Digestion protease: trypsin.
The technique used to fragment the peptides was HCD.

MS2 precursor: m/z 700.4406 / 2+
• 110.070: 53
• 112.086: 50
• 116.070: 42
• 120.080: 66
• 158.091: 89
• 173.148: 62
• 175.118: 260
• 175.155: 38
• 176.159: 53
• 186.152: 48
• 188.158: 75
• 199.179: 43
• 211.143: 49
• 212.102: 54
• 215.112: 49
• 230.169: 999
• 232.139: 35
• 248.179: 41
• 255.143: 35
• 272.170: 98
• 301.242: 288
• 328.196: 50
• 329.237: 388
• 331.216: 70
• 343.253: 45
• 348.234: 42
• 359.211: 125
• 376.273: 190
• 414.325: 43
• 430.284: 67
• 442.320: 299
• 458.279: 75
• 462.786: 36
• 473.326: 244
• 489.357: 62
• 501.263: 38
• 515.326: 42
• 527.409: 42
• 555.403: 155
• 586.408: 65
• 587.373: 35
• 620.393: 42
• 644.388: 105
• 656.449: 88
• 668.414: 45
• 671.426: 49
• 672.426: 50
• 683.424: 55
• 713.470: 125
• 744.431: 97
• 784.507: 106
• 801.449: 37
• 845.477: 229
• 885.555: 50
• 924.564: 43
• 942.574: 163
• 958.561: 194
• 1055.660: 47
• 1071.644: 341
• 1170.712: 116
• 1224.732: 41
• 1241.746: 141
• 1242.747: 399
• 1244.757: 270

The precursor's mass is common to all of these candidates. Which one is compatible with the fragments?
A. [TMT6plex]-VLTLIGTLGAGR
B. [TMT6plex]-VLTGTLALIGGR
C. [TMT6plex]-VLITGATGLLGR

C, which is [TMT6plex]-VLITGATGLLGR.

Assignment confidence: 99%
Ion assignments: y1 (175.12), y2 (232.14), y5 (515.33), y8 (744.43), y9 (845.48), y10 (958.56), y11 (1071.64), b1 (329.24), b2 (442.32), b3 (555.40), b4 (656.45), b5 (713.47), b6 (784.51), b7 (885.56), b8 (942.57), b9 (1055.66), y1-NH3 (158.09), y2-NH3 (215.11), y3-NH3 (328.20), b8-H2O (924.56), a1 (301.24), a2 (414.33), a3 (527.41), R-NH3 immonium (112.09), cleaved tag (230.17)